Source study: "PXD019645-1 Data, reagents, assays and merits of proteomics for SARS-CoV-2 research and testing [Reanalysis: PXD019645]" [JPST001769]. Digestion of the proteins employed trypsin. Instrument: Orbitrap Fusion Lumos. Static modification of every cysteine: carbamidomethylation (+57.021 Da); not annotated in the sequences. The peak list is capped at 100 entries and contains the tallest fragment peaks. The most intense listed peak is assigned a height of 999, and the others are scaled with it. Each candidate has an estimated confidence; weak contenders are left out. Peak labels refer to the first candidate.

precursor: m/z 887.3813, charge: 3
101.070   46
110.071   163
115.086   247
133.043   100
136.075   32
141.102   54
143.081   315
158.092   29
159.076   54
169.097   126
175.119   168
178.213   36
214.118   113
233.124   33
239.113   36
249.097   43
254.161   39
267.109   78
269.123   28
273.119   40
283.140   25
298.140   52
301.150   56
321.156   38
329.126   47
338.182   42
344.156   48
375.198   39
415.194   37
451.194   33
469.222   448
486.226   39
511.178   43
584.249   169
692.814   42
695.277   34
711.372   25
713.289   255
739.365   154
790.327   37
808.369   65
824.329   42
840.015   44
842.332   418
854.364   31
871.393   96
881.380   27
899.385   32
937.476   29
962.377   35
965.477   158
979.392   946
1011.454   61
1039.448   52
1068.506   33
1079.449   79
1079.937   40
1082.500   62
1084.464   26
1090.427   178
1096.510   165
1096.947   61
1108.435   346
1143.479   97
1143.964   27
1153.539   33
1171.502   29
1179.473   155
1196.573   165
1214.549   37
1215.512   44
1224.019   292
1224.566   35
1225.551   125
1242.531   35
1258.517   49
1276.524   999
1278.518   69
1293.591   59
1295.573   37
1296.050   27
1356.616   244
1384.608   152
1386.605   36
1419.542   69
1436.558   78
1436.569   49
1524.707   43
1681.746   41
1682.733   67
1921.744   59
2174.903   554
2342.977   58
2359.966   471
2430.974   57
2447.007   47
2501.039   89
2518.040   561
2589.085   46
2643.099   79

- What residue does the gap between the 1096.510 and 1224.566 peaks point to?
  The interval measures 128.056 and matches glutamine (Q), residue mass 128.059.

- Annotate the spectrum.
  Imm-Q 101.070, Imm-H 110.071, a2 115.086, Imm-C(cam) 133.043, Imm-Y 136.075, internal-PA-CO 141.102, b2 143.081, y1-NH3 158.092, internal-AS 159.076, internal-PA 169.097, y1 175.119, b3 214.118, internal-EH-CO 239.113, internal-EH-H2O 249.097, internal-PR 254.161, internal-EH 267.109, internal-SGQ 273.119, b4-H2O 283.140, internal-PAE 298.140, b4 301.150, y2-NH3 321.156, internal-CPA 329.126, y2 338.182, internal-ASGQ 344.156, y3 469.222, b6 486.226, internal-HEED 511.178, y4 584.249, b13^2 692.814, y5-H2O 695.277, y5 713.289, y6-H2O 824.329, y6 842.332, precursor-H2O^3 881.380, b10 965.477, y7 979.392, y17-NH3^2 1079.449, y8-H2O 1090.427, b11 1096.510, y8 1108.435, y18-NH3^2 1143.479, y9 1179.473, y20^2 1224.019, b12 1224.566, y10-H2O 1258.517, y10 1276.524, a13 1356.616, b13 1384.608, y11-NH3 1419.542, y11 1436.558, b16 1681.746, y15 1921.744, y17 2174.903, y19-NH3 2342.977, y19 2359.966, y20 2447.007, y21-NH3 2501.039, y21 2518.040, y22 2589.085

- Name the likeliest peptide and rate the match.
  * AAASGQPRPEMQCPAEHEEDMYR, 0.99